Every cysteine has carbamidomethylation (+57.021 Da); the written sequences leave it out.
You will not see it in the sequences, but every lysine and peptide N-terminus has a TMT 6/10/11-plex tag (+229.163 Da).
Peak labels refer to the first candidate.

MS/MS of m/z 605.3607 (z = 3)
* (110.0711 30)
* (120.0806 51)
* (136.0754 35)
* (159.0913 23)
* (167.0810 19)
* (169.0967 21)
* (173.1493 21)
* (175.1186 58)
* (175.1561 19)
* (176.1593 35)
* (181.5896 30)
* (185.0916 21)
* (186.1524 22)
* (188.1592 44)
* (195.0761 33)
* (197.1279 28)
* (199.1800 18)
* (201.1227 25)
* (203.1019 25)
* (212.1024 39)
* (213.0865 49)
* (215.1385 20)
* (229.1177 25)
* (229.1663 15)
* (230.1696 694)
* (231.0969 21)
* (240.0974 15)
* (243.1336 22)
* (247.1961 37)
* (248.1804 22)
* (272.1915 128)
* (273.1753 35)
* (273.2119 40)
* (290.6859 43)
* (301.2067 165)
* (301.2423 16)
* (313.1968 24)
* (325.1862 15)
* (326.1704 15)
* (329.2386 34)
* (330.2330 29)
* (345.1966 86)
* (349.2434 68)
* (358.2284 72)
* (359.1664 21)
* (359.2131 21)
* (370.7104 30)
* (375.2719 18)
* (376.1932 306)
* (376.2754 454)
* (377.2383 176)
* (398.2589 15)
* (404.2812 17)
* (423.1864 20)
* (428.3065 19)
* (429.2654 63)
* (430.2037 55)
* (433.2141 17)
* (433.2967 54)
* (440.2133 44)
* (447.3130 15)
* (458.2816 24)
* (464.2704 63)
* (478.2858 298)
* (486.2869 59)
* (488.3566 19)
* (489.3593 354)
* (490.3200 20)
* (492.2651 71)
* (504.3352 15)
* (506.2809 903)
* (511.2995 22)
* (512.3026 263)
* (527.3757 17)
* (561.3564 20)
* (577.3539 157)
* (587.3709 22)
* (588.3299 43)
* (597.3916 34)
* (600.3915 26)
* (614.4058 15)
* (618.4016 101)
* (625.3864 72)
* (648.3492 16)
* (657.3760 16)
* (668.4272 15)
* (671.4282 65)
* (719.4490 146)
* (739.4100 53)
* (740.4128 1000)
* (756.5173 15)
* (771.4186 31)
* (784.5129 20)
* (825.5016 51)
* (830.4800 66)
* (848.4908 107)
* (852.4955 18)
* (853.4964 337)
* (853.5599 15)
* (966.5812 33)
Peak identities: cleaved tag at 230.1696, a1 at 273.2119, b1 at 301.2067, int PNL at 325.1862, y1 at 376.2754, b2 at 398.2589, int PNLD at 440.2133, y2 at 489.3593, b3 at 512.3026, a4 at 597.3916, y3-H2O at 600.3915, y3 at 618.4016, b4 at 625.3864, y4 at 719.4490, b5 at 740.4128, a6 at 825.5016, y5-H2O at 830.4800, y5 at 848.4908, b6 at 853.4964, b7 at 966.5812
First choice: APNLDLIETEIK (99%)
Calculated monoisotopic mass: 1813.0603 Da
Precursor error: +0.0 ppm
Share of listed intensity explained: 49%
Backbone bonds with an ion: 11 of 11
Observed mass: 1813.060 Da
Order taken from the database: none

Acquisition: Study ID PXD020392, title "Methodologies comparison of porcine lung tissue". Source organism: Sus scrofa domesticus. Recorded for this sample: material: lung tissue; tmt mix: control and hydrogen sulfide inhalation lung samples; fraction: fraction 4. Proteolytic enzyme: trypsin. Run on Orbitrap Fusion Lumos, fragmented with HCD.